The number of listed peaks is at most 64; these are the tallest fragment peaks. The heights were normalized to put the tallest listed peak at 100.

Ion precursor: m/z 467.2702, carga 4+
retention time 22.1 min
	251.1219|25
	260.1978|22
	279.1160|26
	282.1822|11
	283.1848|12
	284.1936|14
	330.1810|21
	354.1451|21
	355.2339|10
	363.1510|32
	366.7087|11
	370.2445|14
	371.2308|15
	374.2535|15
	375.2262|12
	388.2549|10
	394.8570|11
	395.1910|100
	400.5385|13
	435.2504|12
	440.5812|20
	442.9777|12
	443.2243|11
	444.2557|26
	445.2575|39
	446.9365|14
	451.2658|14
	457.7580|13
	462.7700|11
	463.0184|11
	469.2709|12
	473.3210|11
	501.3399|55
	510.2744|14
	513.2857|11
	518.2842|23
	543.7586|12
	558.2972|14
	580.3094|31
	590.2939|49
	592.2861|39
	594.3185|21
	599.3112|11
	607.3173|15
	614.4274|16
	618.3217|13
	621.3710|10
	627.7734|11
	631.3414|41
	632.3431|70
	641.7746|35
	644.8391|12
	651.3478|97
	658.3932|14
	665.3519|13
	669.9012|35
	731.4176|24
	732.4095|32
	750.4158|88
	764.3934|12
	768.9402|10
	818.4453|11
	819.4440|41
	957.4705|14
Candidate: QAINTPHKFNTLIQIK
Probability correct: 90%
Theoretical neutral mass: 1865.0523 Da; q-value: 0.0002; From protein: Large ribosomal subunit protein bL25 (rplY, Q1D293); Organism: Myxococcus xanthus; Observed mass: 1865.052 Da
Marked peaks:
	251.1219|25 = ?
	260.1978|22 = y2
	279.1160|26 = ?
	282.1822|11 = ?
	283.1848|12 = ?
	284.1936|14 = ?
	330.1810|21 = ?
	354.1451|21 = ?
	355.2339|10 = ?
	363.1510|32 = ?
	366.7087|11 = ?
	370.2445|14 = y3-18
	371.2308|15 = y3-17
	374.2535|15 = ?
	375.2262|12 = ?
	388.2549|10 = y3
	394.8570|11 = ?
	395.1910|100 = ?
	400.5385|13 = ?
	435.2504|12 = ?
	440.5812|20 = ?
	442.9777|12 = ?
	443.2243|11 = ?
	444.2557|26 = ?
	445.2575|39 = ?
	446.9365|14 = y11^3
	451.2658|14 = ?
	457.7580|13 = ?
	462.7700|11 = precursor-18^4
	463.0184|11 = precursor-17^4
	469.2709|12 = ?
	473.3210|11 = ?
	501.3399|55 = y4
	510.2744|14 = b5-18
	513.2857|11 = ?
	518.2842|23 = ?
	543.7586|12 = ?
	558.2972|14 = ?
	580.3094|31 = ?
	590.2939|49 = ?
	592.2861|39 = ?
	594.3185|21 = ?
	599.3112|11 = ?
	607.3173|15 = b6-18
	614.4274|16 = y5
	618.3217|13 = b11-17^2
	621.3710|10 = y10^2
	627.7734|11 = ?
	631.3414|41 = ?
	632.3431|70 = ?
	641.7746|35 = ?
	644.8391|12 = ?
	651.3478|97 = ?
	658.3932|14 = ?
	665.3519|13 = ?
	669.9012|35 = y11^2
	731.4176|24 = ?
	732.4095|32 = ?
	750.4158|88 = ?
	764.3934|12 = ?
	768.9402|10 = y13-17^2
	818.4453|11 = ?
	819.4440|41 = ?
	957.4705|14 = ?
Another precursor seems to contribute: ALVAEYIR/2 at m/z 467.77, with b4 355.2339, y3 451.2658, y4 580.3094, y5 651.3478, y6 750.4158

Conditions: Species: Myxococcus xanthus DK 1622. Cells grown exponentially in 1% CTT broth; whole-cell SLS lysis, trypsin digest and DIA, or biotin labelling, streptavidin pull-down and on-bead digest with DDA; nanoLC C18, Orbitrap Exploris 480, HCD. Sample conditions: strain: DK1622 background; material: cells. The protein sample was treated with trypsin for digestion. Instrument and fragmentation method: Orbitrap Exploris 480, HCD.